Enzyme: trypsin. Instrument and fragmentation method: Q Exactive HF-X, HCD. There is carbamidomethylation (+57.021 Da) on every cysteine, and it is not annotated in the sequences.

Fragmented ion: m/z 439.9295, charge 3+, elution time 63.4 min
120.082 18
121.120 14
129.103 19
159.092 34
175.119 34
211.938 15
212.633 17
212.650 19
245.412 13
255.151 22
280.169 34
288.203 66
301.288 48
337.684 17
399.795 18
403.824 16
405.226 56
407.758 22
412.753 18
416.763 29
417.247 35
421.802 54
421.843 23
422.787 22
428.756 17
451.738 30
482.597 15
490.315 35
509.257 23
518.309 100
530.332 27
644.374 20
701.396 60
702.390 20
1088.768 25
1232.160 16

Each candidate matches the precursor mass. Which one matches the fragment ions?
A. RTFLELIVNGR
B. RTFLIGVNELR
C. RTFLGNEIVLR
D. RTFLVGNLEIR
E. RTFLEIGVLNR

RTFLVGNLEIR, option D.

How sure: 0.99
Peaks accounted for:
b4 518.309
y2 288.203
y6 701.396
b3 405.226
a4 490.315
y3 417.247
y1 175.119
y4 530.332
y5 644.374
imm(F) 120.082